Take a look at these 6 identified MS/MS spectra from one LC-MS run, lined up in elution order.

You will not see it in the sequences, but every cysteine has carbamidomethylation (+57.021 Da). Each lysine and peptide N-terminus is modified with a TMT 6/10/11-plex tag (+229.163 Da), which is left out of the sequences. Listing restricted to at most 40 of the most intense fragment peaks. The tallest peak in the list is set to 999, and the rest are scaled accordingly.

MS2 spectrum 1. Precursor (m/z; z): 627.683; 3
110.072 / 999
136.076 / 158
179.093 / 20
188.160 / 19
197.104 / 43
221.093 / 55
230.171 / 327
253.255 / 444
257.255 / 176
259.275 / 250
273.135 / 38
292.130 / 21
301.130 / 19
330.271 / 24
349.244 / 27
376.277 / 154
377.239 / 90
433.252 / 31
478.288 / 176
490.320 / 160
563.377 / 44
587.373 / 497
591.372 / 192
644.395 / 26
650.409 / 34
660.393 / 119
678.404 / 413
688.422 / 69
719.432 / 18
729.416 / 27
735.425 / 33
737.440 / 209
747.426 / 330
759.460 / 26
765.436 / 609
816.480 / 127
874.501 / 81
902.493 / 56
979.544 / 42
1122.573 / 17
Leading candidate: FTLSSHYGATPNK
Confidence in the match: 0.99
Not ruled out: nothing close
Peak assignments: 376.277 = y1; 490.320 = y2; 587.373 = y3; 688.422 = y4; 759.460 = y5; 816.480 = y6; 979.544 = y7; 377.239 = b1; 478.288 = b2; 591.372 = b3; 678.404 = b4; 765.436 = b5; 902.493 = b6; 1122.573 = b8; 660.393 = b4-H2O; 747.426 = b5-H2O; 349.244 = a1; 563.377 = a3; 650.409 = a4; 737.440 = a5; 874.501 = a6; 221.093 = internal YG; 273.135 = internal HY-CO; 292.130 = internal YGA; 301.130 = internal HY; 110.072 = immonium H; 136.076 = immonium Y; 230.171 = cleaved tag

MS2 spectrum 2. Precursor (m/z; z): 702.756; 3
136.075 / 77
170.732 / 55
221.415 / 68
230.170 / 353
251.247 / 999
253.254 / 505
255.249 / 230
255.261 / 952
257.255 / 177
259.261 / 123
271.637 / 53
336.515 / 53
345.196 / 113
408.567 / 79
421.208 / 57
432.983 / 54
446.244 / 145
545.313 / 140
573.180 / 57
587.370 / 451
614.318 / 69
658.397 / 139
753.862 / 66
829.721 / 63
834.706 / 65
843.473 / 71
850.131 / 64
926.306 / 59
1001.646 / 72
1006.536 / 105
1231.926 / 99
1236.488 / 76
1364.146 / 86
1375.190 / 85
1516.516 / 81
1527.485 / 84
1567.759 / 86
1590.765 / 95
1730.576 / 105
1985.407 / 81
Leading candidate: DTVLGQYVGKPGGK
Confidence in the match: 0.99
Not ruled out: nothing close
Peak assignments: 587.370 = y4; 1001.646 = y6; 345.196 = b1; 446.244 = b2; 545.313 = b3; 658.397 = b4; 843.473 = b6; 1006.536 = b7; 136.075 = immonium Y; 230.170 = cleaved tag

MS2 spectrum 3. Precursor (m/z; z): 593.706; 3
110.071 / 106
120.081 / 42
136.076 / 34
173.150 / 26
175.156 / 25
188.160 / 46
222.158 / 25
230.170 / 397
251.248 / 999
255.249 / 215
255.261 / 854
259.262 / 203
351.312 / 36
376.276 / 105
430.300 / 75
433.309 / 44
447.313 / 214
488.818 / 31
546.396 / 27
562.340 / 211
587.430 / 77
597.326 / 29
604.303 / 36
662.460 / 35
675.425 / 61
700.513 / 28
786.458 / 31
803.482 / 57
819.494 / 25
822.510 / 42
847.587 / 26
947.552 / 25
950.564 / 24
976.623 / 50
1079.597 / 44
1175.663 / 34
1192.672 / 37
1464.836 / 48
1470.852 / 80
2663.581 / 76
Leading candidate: KLFEQIDAK
Confidence in the match: 0.99
Not ruled out: nothing close
Peak assignments: 376.276 = y1; 447.313 = y2; 562.340 = y3; 675.425 = y4; 803.482 = y5; 1079.597 = y7; 1192.672 = y8; 587.430 = b1; 700.513 = b2; 847.587 = b3; 976.623 = b4; 488.818 = b4 2+; 786.458 = y5-NH3; 1175.663 = y8-NH3; 120.081 = immonium F; 230.170 = cleaved tag

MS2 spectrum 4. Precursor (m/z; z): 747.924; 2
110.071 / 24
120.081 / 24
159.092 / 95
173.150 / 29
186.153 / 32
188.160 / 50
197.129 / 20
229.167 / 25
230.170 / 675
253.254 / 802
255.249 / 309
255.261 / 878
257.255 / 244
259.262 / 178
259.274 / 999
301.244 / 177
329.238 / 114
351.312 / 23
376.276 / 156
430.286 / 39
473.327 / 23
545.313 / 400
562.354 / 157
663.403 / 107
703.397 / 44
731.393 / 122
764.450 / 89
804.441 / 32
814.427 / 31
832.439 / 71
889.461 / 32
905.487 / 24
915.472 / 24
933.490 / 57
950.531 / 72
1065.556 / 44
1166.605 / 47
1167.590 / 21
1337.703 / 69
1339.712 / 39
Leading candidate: VTDWTTWK
Confidence in the match: 0.99
Not ruled out: nothing close
Peak assignments: 376.276 = y1; 562.354 = y2; 663.403 = y3; 764.450 = y4; 950.531 = y5; 1065.556 = y6; 1166.605 = y7; 329.238 = b1; 430.286 = b2; 545.313 = b3; 731.393 = b4; 832.439 = b5; 933.490 = b6; 814.427 = b5-H2O; 915.472 = b6-H2O; 301.244 = a1; 703.397 = a4; 804.441 = a5; 905.487 = a6; 159.092 = immonium W; 230.170 = cleaved tag

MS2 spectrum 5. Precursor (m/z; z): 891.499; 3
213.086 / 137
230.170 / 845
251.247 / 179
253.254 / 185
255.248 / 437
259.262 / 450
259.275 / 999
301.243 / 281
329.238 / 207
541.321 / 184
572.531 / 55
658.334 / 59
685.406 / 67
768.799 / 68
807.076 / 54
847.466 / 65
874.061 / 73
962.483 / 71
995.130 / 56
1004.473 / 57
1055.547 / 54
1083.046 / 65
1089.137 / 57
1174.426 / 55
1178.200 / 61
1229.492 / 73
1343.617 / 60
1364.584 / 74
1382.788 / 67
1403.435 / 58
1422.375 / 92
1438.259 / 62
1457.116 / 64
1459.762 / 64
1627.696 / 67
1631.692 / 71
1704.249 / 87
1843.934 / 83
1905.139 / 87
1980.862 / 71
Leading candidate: VPDIPIKNFNNDWNNGK
Confidence in the match: 0.90
Not ruled out: nothing close
Peak assignments: 847.466 = y5; 962.483 = y6; 329.238 = b1; 541.321 = b3; 301.243 = a1; 230.170 = cleaved tag

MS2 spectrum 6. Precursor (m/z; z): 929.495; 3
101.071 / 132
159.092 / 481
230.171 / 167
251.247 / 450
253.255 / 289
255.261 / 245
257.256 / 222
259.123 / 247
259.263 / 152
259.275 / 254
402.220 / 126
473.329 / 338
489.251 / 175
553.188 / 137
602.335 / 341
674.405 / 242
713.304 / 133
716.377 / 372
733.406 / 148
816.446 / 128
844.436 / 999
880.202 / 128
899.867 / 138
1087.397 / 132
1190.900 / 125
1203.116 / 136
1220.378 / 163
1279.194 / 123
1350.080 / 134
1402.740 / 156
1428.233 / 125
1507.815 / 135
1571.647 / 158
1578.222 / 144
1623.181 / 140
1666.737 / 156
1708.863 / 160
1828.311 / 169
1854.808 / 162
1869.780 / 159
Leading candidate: GDSLNQWVQQITVGGYHSNPK
Confidence in the match: 0.90
Not ruled out: nothing close
Peak assignments: 473.329 = y2; 674.405 = y4; 402.220 = b2; 489.251 = b3; 602.335 = b4; 716.377 = b5; 844.436 = b6; 816.446 = a6; 101.071 = immonium Q; 159.092 = immonium W; 230.171 = cleaved tag

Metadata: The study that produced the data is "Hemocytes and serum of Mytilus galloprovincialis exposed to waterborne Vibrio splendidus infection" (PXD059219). organism=Mytilus galloprovincialis. The sample: run type: fraction series; material: hemocytes; tmt mix: 5 control and 5 Vibrio splendidus infected pools; fraction: high pH fraction 7. Peptides were produced with trypsin as the protease. MS instrument: LTQ Orbitrap Elite.